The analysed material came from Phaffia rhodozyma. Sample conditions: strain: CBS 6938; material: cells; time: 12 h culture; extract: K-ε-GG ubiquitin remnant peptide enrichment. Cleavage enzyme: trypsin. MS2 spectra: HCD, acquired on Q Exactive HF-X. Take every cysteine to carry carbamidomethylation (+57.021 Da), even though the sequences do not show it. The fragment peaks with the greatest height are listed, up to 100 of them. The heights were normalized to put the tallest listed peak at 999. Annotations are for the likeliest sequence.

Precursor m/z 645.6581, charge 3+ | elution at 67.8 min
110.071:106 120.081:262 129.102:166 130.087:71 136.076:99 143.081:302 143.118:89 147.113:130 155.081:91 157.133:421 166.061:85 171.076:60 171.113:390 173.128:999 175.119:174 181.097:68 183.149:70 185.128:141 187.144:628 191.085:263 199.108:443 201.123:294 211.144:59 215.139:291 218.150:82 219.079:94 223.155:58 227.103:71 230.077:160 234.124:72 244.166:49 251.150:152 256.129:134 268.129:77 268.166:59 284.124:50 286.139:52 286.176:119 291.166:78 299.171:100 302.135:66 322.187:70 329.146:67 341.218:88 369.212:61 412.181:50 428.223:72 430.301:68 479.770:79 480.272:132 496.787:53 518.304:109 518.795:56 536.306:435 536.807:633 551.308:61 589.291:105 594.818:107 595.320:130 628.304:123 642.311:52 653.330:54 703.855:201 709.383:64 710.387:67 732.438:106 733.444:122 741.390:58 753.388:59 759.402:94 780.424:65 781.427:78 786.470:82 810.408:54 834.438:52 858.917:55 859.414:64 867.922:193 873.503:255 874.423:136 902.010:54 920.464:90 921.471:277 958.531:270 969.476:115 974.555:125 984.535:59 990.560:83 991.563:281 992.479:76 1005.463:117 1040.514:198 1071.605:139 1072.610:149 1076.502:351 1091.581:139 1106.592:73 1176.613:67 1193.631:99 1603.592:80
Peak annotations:
m/z 147.113: y_1 +K
m/z 291.166: y_3 +GS
m/z 428.223: y_4 +H
m/z 628.304: y_6 +AE
m/z 741.390: y_7 +I
m/z 1176.613: y_11
m/z 653.330: y_12^2 +E
m/z 703.855: y_13^2 +T
m/z 753.388: y_14^2 +V
m/z 810.408: y_15^2 +N
m/z 867.922: y_16^2 +D
m/z 201.123: b_2 +TV
m/z 129.102: y_1-18
m/z 130.087: y_1-17
m/z 858.917: y_16-18^2
m/z 859.414: y_16-17^2
m/z 412.181: b_4-18
m/z 173.128: a_2
m/z 110.071: immonium H
Leading candidate: TVDNVTEAINHIAEHGSK
Confidence in the match: 0.99
Other candidates: -
Modified residues: none
Formula: C81H131N25O30
Error: +1.6 ppm
Explained intensity: 20%
Bonds covered: 11 of 17
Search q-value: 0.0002
From protein: glutamate-5-semialdehyde dehydrogenase (A0A0F7SQT7)
Residues: 333-350
Taxon: Phaffia rhodozyma
Residues whose order the peaks leave open: T1-V2, A8-H11, A13-E14, G16-S17
Looks chimeric with: SMPTSGAIDLVAK, 2+, precursor 645.34. Ions: y_2 218.150, b_2 219.079, y_4 430.301, y_8 786.470, y_9 873.503, y_10 974.555, y_11 1071.605